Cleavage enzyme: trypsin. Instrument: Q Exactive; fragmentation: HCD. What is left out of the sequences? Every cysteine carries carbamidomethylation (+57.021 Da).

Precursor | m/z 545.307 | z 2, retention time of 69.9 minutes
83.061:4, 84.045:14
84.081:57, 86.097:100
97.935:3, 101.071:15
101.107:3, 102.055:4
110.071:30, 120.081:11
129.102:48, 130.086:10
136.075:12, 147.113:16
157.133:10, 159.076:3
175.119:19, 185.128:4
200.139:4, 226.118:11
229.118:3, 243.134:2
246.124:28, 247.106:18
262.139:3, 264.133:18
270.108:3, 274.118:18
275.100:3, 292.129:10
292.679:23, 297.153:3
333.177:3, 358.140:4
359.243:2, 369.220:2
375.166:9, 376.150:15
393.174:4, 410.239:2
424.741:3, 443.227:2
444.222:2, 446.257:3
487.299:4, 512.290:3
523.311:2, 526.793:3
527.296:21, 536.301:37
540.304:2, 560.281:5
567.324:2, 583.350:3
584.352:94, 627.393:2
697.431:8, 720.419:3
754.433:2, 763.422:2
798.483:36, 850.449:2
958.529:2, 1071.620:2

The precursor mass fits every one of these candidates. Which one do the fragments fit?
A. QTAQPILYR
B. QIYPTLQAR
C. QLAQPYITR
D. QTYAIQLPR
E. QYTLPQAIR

E, peptide QYTLPQAIR. How many b and y ions match? 1 for A, 3 for B, 2 for C, 3 for D and 9 for E.

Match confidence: 99%
Ions assigned: 84.045 (Q-NH3 immonium), 86.097 (L/I immonium), 101.071 (a1), 136.075 (Y immonium), 157.133 (internal-AI-CO), 175.119 (y1), 185.128 (internal-AI), 226.118 (internal-PQ), 264.133 (a2), 274.118 (b2-H2O), 275.100 (b2-NH3), 292.129 (b2), 292.679 (y5++), 297.153 (internal-PQA), 359.243 (y3), 375.166 (b3-H2O), 376.150 (b3-NH3), 393.174 (b3), 410.239 (internal-LPQA), 487.299 (y4), 536.301 (precursor-H2O++), 567.324 (y5-NH3), 584.352 (y5), 697.431 (y6), 798.483 (y7)